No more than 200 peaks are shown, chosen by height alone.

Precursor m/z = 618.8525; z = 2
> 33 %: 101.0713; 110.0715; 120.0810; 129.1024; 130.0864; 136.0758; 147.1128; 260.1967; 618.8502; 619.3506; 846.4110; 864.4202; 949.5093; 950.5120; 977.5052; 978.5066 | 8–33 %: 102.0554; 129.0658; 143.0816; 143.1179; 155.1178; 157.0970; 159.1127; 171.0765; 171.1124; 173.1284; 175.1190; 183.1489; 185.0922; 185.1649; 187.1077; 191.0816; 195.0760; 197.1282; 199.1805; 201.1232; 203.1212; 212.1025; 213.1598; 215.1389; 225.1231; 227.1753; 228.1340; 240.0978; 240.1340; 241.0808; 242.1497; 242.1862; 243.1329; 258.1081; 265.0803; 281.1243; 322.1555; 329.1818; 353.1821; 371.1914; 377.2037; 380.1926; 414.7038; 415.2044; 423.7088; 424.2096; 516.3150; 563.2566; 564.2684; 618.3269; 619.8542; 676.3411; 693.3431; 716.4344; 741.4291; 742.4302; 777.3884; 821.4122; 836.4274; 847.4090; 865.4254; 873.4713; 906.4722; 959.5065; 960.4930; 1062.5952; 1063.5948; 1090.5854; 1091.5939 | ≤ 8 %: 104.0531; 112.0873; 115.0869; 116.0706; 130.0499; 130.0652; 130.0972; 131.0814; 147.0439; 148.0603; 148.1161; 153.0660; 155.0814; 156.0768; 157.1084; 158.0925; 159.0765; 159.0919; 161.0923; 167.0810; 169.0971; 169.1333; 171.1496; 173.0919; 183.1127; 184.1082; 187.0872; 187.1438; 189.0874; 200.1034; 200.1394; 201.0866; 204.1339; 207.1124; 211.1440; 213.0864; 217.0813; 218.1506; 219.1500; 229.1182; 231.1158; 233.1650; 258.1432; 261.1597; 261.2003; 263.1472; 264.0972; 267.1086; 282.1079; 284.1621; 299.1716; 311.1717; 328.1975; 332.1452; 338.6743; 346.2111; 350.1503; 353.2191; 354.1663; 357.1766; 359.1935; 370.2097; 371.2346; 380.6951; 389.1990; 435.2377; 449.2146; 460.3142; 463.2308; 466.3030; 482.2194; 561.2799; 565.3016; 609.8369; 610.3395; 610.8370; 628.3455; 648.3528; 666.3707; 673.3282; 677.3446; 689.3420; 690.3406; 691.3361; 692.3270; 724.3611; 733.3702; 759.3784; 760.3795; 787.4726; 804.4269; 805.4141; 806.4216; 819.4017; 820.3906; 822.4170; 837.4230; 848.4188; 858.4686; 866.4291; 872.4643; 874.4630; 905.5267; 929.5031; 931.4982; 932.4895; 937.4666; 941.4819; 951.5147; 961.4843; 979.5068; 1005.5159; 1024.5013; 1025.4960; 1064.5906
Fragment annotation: 147.1128 = y1, 260.1967 = y2, 460.3142 = y4, 449.2146 = b3, 563.2566 = b4, 676.3411 = b5, 338.6743 = b5^2+, 777.3884 = b6, 389.1990 = b6^2+, 864.4202 = b7, 977.5052 = b8, 1090.5854 = b9, 129.1024 = y1-H2O, 130.0864 = y1-NH3, 242.1862 = y2-H2O, 759.3784 = b6-H2O, 380.1926 = b6-H2O^2+, 846.4110 = b7-H2O, 423.7088 = b7-H2O^2+, 836.4274 = a7, 949.5093 = a8, 1062.5952 = a9, 610.3395 = parent-NH3^2+, 618.8502 = parent^2+, 311.1717 = int NLT-H2O, 329.1818 = int NLT, 357.1766 = int ENL, 102.0554 = E immonium, 112.0873 = R-NH3 immonium, 136.0758 = Y immonium, 148.1161 = y1 iso1, 261.2003 = y2 iso1, 380.6951 = b6-H2O^2+ iso1, 424.2096 = b7-H2O^2+ iso1, 610.8370 = parent-NH3^2+ iso1, 619.3506 = parent^2+ iso1, 619.8542 = parent^2+ iso2, 677.3446 = b5 iso1, 760.3795 = b6-H2O iso1, 837.4230 = a7 iso1, 847.4090 = b7-H2O iso1, 848.4188 = b7-H2O iso2, 865.4254 = b7 iso1, 866.4291 = b7 iso2, 950.5120 = a8 iso1, 951.5147 = a8 iso2, 978.5066 = b8 iso1, 979.5068 = b8 iso2, 1063.5948 = a9 iso1, 1064.5906 = a9 iso2, 1091.5939 = b9 iso1
Best match: RYENLTSIIK
Probability correct: 99%
Mods: none; Molecular formula: C55H93N15O17; Monoisotopic mass: 1235.6874 Da; Precursor error: +2.5 ppm; Source protein: Eukaryotic translation initiation factor 3 subunit C (eIF3c, A1ZAX1); Observed mass: 1235.690 Da; Stretches of unproven order: R1-E3

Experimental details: The origin of the sample is Drosophila melanogaster. Protease for the digest: trypsin. Peptides were fragmented with HCD and the spectra were recorded on Q Exactive.